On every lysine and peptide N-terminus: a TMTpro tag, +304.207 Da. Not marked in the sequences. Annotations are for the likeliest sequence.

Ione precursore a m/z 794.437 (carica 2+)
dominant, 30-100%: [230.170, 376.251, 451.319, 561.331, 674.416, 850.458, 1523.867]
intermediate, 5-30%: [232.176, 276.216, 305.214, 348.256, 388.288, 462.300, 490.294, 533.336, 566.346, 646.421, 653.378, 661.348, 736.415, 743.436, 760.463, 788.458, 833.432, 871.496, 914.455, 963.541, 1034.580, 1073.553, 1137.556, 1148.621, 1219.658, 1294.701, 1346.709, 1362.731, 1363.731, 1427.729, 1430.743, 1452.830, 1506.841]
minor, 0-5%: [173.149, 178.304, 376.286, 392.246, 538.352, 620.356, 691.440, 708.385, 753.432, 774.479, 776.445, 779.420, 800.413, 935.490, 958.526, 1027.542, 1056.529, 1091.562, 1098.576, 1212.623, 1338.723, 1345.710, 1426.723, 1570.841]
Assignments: b3 (561.331), y1 (451.319), b4 (674.416), b1 (376.251), y5-CH4SO (850.458), b2 (490.294), b5 (788.458), cleaved tag (305.214), y3 (653.378), b8-CH4SO (1073.553), y2 (566.346), a3 (533.336), y4-CH4SO (736.415), a4 (646.421), a5 (760.463), a1 (348.256), y8-CH4SO (1148.621), y5 (914.455), y6-CH4SO (963.541), b6-CH4SO (871.496), y7-CH4SO (1034.580), a2 (462.300), b8 (1137.556), y4 (800.413), y8 (1212.623), b7-CH4SO (958.526), y6 (1027.542), y7 (1098.576), b6 (935.490)
Hits:
1. ANAINM(ox)SDK: 99%
Calculated mass: 1586.8583 Da; Intensity explained: 62%; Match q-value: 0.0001; Species: Mus musculus; Measured neutral mass: 1586.859 Da; Residues the ladder does not order: none

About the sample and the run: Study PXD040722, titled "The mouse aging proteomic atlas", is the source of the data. The material is from Mus musculus. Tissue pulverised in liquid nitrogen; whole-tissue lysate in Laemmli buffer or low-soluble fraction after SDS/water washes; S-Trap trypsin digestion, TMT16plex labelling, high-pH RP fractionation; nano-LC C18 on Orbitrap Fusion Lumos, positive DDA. The digest was prepared with trypsin. Which instrument? Orbitrap Fusion Lumos.